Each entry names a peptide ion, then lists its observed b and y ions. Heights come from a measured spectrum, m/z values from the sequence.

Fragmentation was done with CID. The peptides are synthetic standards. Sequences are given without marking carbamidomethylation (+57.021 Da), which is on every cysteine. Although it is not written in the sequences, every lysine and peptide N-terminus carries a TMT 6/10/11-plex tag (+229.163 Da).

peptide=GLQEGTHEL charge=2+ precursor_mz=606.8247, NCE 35
398.20 7 y3
400.28 2 b2
463.73 15 y8^2
476.76 49 b7^2
528.33 7 b3
541.28 100 b8^2
556.27 6 y5
657.38 14 b4
685.32 2 y6
714.40 6 b5
815.45 32 b6
952.50 5 b7

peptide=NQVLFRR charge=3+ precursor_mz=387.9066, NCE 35
166.11 1 y2^2
175.12 47 y1
239.65 10 y3^2
296.19 9 y4^2
331.22 7 y2
344.21 16 b1
345.72 12 y5^2
409.75 6 y6^2
472.27 100 b2
478.29 33 y3
494.30 82 b6^2
571.34 44 b3
591.37 19 y4
684.42 9 b4
831.49 4 b5

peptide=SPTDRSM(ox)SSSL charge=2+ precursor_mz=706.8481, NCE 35
317.20 33 b1
630.33 100 b4
783.37 50 y7
1096.49 33 y10

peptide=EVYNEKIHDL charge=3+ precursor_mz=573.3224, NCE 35
247.13 1 y2
359.21 1 b1
384.19 20 y3
427.77 4 y5^2
458.28 6 b2
497.27 8 y4
549.31 1 y7^2
611.35 56 b6^2
621.34 6 b3
667.89 100 b7^2
680.38 1 y9^2
735.39 4 b4
736.42 15 b8^2
864.43 4 b5

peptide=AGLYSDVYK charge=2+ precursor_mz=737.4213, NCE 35
301.21 12 b1
358.23 14 b2
376.28 47 y1
377.22 12 y4^2
471.31 26 b3
502.27 1 y6^2
539.34 35 y2
558.81 3 y7^2
587.32 4 y8^2
634.38 26 b4
638.41 85 y3
721.41 14 b5
753.43 13 y4
836.44 100 b6
840.47 29 y5
935.50 23 b7
1003.53 35 y6
1098.57 24 b8
1116.61 14 y7
1173.64 21 y8

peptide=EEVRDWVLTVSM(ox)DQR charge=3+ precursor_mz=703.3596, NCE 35
303.18 49 y2
359.21 3 b1
372.22 3 b4^2
376.17 3 y6^2
429.73 14 b5^2
488.26 14 b2
572.30 5 b7^2
587.32 3 b3
628.85 8 b8^2
652.27 3 y5
679.37 8 b9^2
728.90 11 b10^2
761.38 3 y12^2
772.42 5 b11^2
810.91 16 y13^2
852.39 3 y7
858.45 5 b5
903.45 100 b13^2
967.48 5 b14^2
1250.62 3 y10

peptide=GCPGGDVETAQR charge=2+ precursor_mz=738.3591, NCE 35
287.19 6 b1
303.18 2 y2
374.21 2 y3
409.70 1 y7^2
438.21 1 y8^2
447.22 34 b2
475.26 31 y4
544.28 2 b3
595.27 3 y11^2
601.30 4 b4
604.30 2 y5
658.32 9 b5
703.37 100 y6
773.34 97 b6
818.40 4 y7
872.41 12 b7
875.42 2 y8
932.44 3 y9
1001.46 43 b8
1029.50 56 y10
1102.50 6 b9
1173.54 9 b10
1189.53 6 y11
1301.60 11 b11

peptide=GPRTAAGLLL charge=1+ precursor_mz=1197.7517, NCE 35
540.35 20 b3
641.39 10 b4
658.41 1 y7
712.43 11 b5
783.47 15 b6
814.51 4 y8
840.49 16 b7
911.57 48 y9
953.57 34 b8
1066.66 100 b9

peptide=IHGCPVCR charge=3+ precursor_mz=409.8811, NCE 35
175.12 9 y1
217.61 1 y3^2
240.66 14 b2^2
266.14 30 y4^2
269.17 10 b3^2
335.15 95 y2
343.25 12 b1
346.15 9 y5^2
349.19 49 b4^2
374.67 6 y6^2
397.71 9 b5^2
434.22 9 y3
443.19 3 y7^2
447.25 3 b6^2
480.31 25 b2
527.26 6 b7^2
531.27 100 y4
537.33 15 b3
691.30 4 y5
697.37 7 b4
748.32 5 y6

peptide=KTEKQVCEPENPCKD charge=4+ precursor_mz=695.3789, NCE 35
374.70 22 y4^2
409.26 2 b3^2
431.72 2 y5^2
467.97 3 b6^3
491.30 10 y2
521.32 6 b7^3
544.77 6 y7^2
564.33 45 b8^3
587.43 2 b1
596.68 12 b9^3
639.70 42 b10^3
651.33 12 y3
677.71 100 b11^3
701.46 3 b6^2
710.06 3 b12^3
731.36 1 y14^3
748.39 40 y4
763.40 2 b13^3
781.47 4 b7^2
845.99 33 b8^2
862.43 7 y5
959.04 20 b10^2
991.47 1 y6
1016.06 42 b11^2
1088.52 4 y7

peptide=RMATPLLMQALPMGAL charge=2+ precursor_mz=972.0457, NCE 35
386.27 3 b1
391.20 1 y4
488.25 35 y5
517.31 3 b2
572.33 4 b8^2
588.35 6 b3
601.34 11 y6
636.36 44 b9^2
671.88 91 b10^2
672.37 9 y7
689.40 13 b4
728.42 76 b11^2
776.95 9 b12^2
786.45 1 b5
800.43 10 y8
842.47 27 b13^2
870.98 49 b14^2
899.53 21 b6
906.50 47 b15^2
931.47 29 y9
1012.62 17 b7
1143.66 20 b8
1254.69 7 y12
1271.72 15 b9
1342.75 21 b10
1355.74 3 y13
1426.78 2 y14
1455.84 100 b11
1683.93 2 b13